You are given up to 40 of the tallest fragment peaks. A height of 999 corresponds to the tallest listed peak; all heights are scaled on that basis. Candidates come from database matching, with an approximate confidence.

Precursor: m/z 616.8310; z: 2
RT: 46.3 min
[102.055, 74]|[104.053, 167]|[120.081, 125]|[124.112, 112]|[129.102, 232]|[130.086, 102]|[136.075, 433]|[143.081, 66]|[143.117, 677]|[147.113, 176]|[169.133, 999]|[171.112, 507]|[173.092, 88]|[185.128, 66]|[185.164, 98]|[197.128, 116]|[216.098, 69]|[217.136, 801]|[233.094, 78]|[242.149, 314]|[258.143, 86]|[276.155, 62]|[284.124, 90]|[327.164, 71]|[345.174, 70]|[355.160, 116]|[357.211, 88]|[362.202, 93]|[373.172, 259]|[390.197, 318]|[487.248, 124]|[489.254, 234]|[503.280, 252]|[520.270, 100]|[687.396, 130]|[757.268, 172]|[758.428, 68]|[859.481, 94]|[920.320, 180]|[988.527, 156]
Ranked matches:
1) IMETAALINEK [99%]
Molecular formula: C53H93N13O18S
Theoretical neutral mass: 1231.6482 Da
Mass error: -0.6 ppm
Intensity explained: 38%
Neutral mass: 1231.647 Da
Residues the ladder does not order: I1-M2, A6-L7
Explained peaks:
[102.055, 74] <immonium E>|[104.053, 167] <immonium M>|[120.081, 125] <n/a>|[124.112, 112] <n/a>|[129.102, 232] <y1-H2O>|[130.086, 102] <y1-NH3>|[136.075, 433] <n/a>|[143.081, 66] <n/a>|[143.117, 677] <n/a>|[147.113, 176] <y1>|[169.133, 999] <n/a>|[171.112, 507] <n/a>|[173.092, 88] <n/a>|[185.128, 66] <n/a>|[185.164, 98] <n/a>|[197.128, 116] <n/a>|[216.098, 69] <n/a>|[217.136, 801] <a2>|[233.094, 78] <n/a>|[242.149, 314] <n/a>|[258.143, 86] <y2-H2O>|[276.155, 62] <y2>|[284.124, 90] <n/a>|[327.164, 71] <n/a>|[345.174, 70] <n/a>|[355.160, 116] <n/a>|[357.211, 88] <int(TAAL)>|[362.202, 93] <n/a>|[373.172, 259] <y3-NH3>|[390.197, 318] <y3>|[487.248, 124] <n/a>|[489.254, 234] <n/a>|[503.280, 252] <y4>|[520.270, 100] <n/a>|[687.396, 130] <y6>|[757.268, 172] <n/a>|[758.428, 68] <y7>|[859.481, 94] <y8>|[920.320, 180] <n/a>|[988.527, 156] <y9>

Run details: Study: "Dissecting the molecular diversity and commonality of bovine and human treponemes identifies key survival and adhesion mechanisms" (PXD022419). Proteins were subjected to digestion with trypsin. Measured on Q Exactive.